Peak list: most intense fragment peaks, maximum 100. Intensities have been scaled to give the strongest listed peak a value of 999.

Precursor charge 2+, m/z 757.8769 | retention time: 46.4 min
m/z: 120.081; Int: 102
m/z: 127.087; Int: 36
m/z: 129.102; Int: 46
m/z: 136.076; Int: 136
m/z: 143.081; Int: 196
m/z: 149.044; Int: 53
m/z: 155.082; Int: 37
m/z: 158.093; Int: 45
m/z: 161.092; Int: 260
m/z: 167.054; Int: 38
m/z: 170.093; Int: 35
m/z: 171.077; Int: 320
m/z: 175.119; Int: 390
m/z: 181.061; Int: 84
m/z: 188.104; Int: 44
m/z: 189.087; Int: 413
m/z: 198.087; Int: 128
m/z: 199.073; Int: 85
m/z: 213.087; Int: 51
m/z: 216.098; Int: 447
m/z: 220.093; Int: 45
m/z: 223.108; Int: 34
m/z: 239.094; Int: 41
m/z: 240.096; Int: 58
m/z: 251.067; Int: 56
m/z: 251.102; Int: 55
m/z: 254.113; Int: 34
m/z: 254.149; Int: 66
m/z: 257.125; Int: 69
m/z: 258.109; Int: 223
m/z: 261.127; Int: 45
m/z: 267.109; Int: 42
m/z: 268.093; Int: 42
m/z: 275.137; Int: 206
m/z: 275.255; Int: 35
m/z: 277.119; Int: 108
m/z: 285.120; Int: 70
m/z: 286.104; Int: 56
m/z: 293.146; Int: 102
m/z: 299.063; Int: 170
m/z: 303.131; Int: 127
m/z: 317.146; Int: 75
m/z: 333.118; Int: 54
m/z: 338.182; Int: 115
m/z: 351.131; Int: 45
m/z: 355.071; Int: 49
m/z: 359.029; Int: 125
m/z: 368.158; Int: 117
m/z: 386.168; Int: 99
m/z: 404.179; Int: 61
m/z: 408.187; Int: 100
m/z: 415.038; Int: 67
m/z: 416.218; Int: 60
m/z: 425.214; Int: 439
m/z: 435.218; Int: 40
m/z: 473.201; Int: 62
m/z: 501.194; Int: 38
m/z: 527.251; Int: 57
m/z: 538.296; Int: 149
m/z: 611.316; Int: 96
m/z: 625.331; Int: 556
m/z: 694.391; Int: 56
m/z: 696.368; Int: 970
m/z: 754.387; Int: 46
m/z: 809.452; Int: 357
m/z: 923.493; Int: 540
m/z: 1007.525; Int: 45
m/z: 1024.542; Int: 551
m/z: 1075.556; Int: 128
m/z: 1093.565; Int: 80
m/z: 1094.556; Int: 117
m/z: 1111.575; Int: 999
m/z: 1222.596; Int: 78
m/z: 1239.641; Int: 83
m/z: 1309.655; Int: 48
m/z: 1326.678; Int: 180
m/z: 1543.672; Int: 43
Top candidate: STSQSTNLASISYR [99%]
Elemental formula: C62H103N19O25; Explained intensity: 75%; Neutral mass: 1513.739 Da; Order taken from the database: S1-T2
Annotated peaks: 136.08 imm Y, 158.09 y1-NH3, 161.09 a2, 171.08 b2-H2O, 175.12 y1, 188.10 int SQ-CO, 189.09 b2, 198.09 int SQ-H2O, 216.10 int SQ, 223.11 int SY-CO, 251.10 int SY, 258.11 b3-H2O, 285.12 int SQS-H2O, 303.13 int SQS, 317.15 int TSQ, 338.18 y2, 386.17 b4-H2O, 404.18 b4, 408.19 y3-NH3, 416.22 int STNL, 425.21 y3, 473.20 b5-H2O, 538.30 y4, 611.32 y11-H2O^2, 625.33 y5, 696.37 y6, 809.45 y7, 923.49 y8, 1007.53 y9-NH3, 1024.54 y9, 1093.57 y10-H2O, 1094.56 y10-NH3, 1111.58 y10, 1222.60 y11-NH3, 1239.64 y11, 1326.68 y12

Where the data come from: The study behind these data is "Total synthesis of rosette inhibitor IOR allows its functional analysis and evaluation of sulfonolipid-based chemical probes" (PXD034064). The peptides result from digestion with trypsin.